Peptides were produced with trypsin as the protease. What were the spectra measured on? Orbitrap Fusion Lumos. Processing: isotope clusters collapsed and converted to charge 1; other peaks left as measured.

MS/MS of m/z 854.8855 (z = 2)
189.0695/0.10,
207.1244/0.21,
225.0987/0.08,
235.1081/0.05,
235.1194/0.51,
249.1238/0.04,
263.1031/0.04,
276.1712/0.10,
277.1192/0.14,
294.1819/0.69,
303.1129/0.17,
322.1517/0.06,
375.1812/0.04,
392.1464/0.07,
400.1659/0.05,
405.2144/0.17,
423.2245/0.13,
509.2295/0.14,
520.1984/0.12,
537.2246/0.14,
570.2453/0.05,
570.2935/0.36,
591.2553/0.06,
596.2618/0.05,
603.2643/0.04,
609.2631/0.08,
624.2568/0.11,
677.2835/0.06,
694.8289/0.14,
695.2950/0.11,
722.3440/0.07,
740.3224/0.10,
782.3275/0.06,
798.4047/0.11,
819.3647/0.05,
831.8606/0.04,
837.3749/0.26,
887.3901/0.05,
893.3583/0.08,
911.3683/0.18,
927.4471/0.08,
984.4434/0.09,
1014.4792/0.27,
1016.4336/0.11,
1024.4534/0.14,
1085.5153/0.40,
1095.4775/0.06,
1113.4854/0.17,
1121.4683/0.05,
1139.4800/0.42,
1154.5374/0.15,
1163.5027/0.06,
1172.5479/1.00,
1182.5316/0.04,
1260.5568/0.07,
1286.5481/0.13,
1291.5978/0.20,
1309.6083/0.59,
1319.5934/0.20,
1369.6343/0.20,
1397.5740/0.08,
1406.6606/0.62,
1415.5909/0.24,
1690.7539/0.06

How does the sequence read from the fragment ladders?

A neutral mass of 1707.756 Da follows from the precursor at m/z 854.8855 with charge 2+.

The y series goes from the C-terminus, and its starting value is water plus a proton (19.018):
y2 294.1819: +275.1641 = a gap that fits F + K (order open)
y3 423.2245: +129.0426 = E
y4 570.2935: +147.0690 = F
y6 798.4047: +228.1112 = a gap that fits D + L/I, or E + V, or M + P (order open)
y7 927.4471: +129.0424 = E
y8 1014.4792: +87.0321 = S
y9 1085.5153: +71.0361 = A
y10 1172.5479: +87.0326 = S
y11 1309.6083: +137.0604 = H
y12 1406.6606: +97.0523 = P
From the final y ion to the full peptide (MH+): 302.10 = an open gap

Reading from the N-terminal end, the b series starts at a proton (1.007):
b2 189.0695: +188.0622 = a gap that fits G + M, or S + T (order open)
b3 303.1129: +114.0434 = N
b4 400.1659: +97.0530 = P
b5 537.2246: +137.0587 = H
b6 624.2568: +87.0322 = S
b7 695.2950: +71.0382 = A
b8 782.3275: +87.0325 = S
b9 911.3683: +129.0408 = E
b10 1024.4534: +113.0851 = L/I
b11 1139.4800: +115.0266 = D
b12 1286.5481: +147.0681 = F
b13 1415.5909: +129.0428 = E
Subtract the last b ion from the whole peptide (MH+, less water): 275.16 = a gap that fits F + K (order open)

That gives (188.0622 Da)NPHSASELDFE(275.1641 Da); these steps do not settle the rest. Any L could be I.

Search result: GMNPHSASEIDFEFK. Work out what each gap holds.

188.0622 = GM (calculated 188.062)
275.1641 = FK (calculated 275.163)
Its calculated mass is 1707.756 Da, and the precursor gives 1707.756.

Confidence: 0.99
Peak labels: 294.18: y2; 423.22: y3; 570.29: y4; 798.40: y6; 927.45: y7; 1014.48: y8; 1085.52: y9; 1172.55: y10; 1309.61: y11; 1406.66: y12; 189.07: b2; 303.11: b3; 400.17: b4; 537.22: b5; 624.26: b6; 695.30: b7; 782.33: b8; 911.37: b9; 1024.45: b10; 1139.48: b11; 570.25: b11^2; 1286.55: b12; 1415.59: b13; 276.17: y2-H2O; 405.21: y3-H2O; 1154.54: y10-H2O; 1291.60: y11-H2O; 694.83: y12-H2O^2; 520.20: b5-NH3; 677.28: b7-H2O; 893.36: b9-H2O; 1121.47: b11-H2O; 1397.57: b13-H2O; 509.23: a5; 596.26: a6; 207.12: int. PH-CO; 225.10: int. HS; 235.11: int. DF-CO; 235.12: int. PH; 249.12: int. FE-CO; 263.10: int. DF; 277.12: int. FE; 322.15: int. PHS; 392.15: int. DFE; 609.26: int. PHSASE